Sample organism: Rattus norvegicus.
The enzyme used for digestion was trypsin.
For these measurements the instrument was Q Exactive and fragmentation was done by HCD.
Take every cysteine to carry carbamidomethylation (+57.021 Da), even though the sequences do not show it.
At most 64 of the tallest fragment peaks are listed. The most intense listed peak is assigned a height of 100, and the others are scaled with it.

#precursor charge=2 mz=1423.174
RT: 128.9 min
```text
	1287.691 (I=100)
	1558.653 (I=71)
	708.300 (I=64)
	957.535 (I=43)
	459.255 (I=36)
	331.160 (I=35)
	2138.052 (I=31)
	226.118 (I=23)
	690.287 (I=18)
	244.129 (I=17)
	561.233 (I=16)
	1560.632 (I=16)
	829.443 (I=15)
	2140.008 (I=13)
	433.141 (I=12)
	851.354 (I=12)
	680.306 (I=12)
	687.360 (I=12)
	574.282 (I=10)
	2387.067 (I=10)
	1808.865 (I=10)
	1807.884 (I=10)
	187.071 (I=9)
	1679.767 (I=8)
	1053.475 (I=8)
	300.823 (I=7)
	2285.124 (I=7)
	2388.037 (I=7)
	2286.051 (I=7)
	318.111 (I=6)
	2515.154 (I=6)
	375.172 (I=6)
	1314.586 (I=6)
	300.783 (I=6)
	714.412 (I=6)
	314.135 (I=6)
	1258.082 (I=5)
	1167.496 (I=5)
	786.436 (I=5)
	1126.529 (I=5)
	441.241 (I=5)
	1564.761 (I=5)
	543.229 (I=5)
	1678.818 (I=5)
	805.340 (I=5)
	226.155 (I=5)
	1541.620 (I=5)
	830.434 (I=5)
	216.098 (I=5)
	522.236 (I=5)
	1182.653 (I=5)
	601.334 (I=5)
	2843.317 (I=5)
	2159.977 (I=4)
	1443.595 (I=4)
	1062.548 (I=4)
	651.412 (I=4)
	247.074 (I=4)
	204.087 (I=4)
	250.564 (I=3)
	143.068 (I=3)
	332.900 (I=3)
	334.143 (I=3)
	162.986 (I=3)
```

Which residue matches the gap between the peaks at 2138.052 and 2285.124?
Subtraction gives 147.072, which matches the residue mass of phenylalanine (F) (147.068).

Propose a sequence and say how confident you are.
* GEMDKFPTFNFEDPKFEVLDKPQS (99%)

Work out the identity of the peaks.
  331.160 y_3 +PQS
  459.255 y_4 +K
  574.282 y_5 +D
  687.360 y_6 +L
  786.436 y_7 +V
  1062.548 y_9 +FE
  1287.691 y_11 +PK
  1678.818 y_14 +FED
  2138.052 y_18
  2285.124 y_19 +F
  187.071 b_2 +GE
  318.111 b_3 +M
  433.141 b_4 +D
  561.233 b_5 +K
  708.300 b_6 +F
  805.340 b_7 +P
  1053.475 b_9 +TF
  1167.496 b_10 +N
  1314.586 b_11 +F
  1558.653 b_13 +ED
  2387.067 b_20
  2515.154 b_21 +K
  1258.082 b_21(2+)
  216.098 y_2-H2O
  314.135 y_3-NH3
  441.241 y_4-H2O
  543.229 b_5-H2O
  690.287 b_6-H2O
  1541.620 b_13-NH3
  680.306 a_6
  226.118 internal PQ
  226.155 internal PK
  244.129 internal DK
  247.074 internal MD
  375.172 internal MDK
  522.236 internal MDKF
  601.334 internal PKFEV
  714.412 internal PKFEVL

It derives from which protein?
ATP synthase peripheral stalk subunit F6, mitochondrial (Atp5pf, P21571), residues 85 to 108.

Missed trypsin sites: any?
2 missed: after K5 and K15.

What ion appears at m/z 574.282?
Peak m/z 574.282 -> y_5: the last 5 residues (DKPQS), charge 1+.

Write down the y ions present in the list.
y3, y4, y5, y6, y7, y9, y11, y14, y18 and y19.